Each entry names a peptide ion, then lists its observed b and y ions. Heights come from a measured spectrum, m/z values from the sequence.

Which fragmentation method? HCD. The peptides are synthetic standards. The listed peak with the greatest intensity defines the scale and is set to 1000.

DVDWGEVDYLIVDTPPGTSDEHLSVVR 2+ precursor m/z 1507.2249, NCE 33
	175.119, 149 y1
	330.130, 177 b3
	460.288, 91 y4
	516.209, 111 b4
	573.230, 122 b5
	697.357, 139 y13++
	702.273, 355 b6
	710.431, 240 y6
	801.341, 125 b7
	839.473, 328 y7
	1142.580, 88 y10
	1192.516, 102 b10
	1199.601, 170 y11
	1296.654, 203 y12
	1393.707, 1000 y13
	1494.755, 515 y14
	1609.782, 266 y15
	1708.850, 214 y16
	1821.934, 200 y17

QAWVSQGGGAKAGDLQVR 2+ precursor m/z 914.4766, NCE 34
	175.119, 1000 y1
	200.103, 264 b2
	402.246, 93 y3
	515.330, 463 y4
	630.357, 177 y5
	672.355, 228 y14++
	687.378, 93 y6
	850.447, 91 y17++
	1070.538, 86 b11
	1256.671, 196 y13
	1343.703, 393 y14

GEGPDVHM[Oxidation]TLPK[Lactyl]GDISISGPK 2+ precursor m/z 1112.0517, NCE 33
	147.113, 121 y1
	244.166, 203 y2
	301.187, 145 y3
	388.219, 361 y4
	501.303, 124 y5
	527.237, 132 b10++
	588.335, 239 y6
	701.419, 231 y7
	873.468, 168 y9
	1053.467, 172 b10
	1170.636, 1000 y11
	1384.768, 163 y13

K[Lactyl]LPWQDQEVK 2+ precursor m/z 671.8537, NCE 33
	147.113, 362 y1
	314.207, 538 b2
	375.224, 430 y3
	549.267, 33 b8++
	618.309, 492 y5
	746.368, 634 y6
	932.447, 85 y7
	1029.500, 285 y8
	1097.526, 1000 b8
	1142.584, 55 y9
	1196.595, 39 b9

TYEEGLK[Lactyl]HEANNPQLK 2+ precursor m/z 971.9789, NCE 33
	147.113, 254 y1
	260.197, 450 y2
	265.118, 615 b2
	388.255, 81 y3
	394.161, 205 b3
	485.308, 955 y4
	523.203, 71 b4
	525.770, 94 y9++
	580.225, 108 b5
	599.351, 156 y5
	625.828, 54 y10++
	672.807, 48 b11++
	693.309, 153 b6
	710.881, 123 y12++
	713.394, 162 y6
	729.828, 63 b12++
	775.402, 144 y13++
	784.431, 376 y7
	839.923, 100 y14++
	893.425, 72 b7
	913.474, 392 y8
	921.455, 57 y15++
	1030.484, 175 b8
	1050.533, 1000 y9
	1159.527, 308 b9
	1230.564, 167 b10
	1250.649, 384 y10
	1344.607, 212 b11
	1420.754, 159 y12
	1458.650, 459 b12
	1549.797, 86 y13
	1678.839, 106 y14
	1683.761, 110 b14